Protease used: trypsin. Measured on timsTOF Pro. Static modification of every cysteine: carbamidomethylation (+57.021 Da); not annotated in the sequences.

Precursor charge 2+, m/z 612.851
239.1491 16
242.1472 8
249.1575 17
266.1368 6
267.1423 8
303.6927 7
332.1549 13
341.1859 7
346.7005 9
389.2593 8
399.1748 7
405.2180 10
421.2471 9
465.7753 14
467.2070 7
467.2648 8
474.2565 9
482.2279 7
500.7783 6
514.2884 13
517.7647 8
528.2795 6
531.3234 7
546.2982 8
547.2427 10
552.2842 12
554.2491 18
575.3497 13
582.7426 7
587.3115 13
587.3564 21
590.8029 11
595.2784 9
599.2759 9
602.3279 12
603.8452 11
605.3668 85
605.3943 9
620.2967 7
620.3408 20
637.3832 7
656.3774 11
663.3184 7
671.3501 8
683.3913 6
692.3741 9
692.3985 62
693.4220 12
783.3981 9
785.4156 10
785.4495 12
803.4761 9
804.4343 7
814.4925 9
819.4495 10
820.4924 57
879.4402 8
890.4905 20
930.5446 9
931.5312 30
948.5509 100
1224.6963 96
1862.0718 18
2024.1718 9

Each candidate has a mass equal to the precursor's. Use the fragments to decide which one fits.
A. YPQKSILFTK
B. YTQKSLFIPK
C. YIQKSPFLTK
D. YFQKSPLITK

Option C: YIQKSPFLTK.

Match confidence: very strong
Peak assignments: 948.5509 y(8)+ | 1224.6963 precursor+ | 605.3668 y(5)+ | 692.3985 y(6)+ | 820.4924 y(7)+ | 931.5312 y(8)-NH3+ | 587.3564 y(5)-H2O+ | 620.3408 b(5)+ | 249.1575 a(2)+ | 465.7753 y(8)-H2O++ | 602.3279 b(5)-H2O+ | 603.8452 precursor-H2O++ | 405.2180 b(3)+ | 930.5446 y(8)-H2O+ | 346.7005 y(6)++ | 531.3234 y(9)++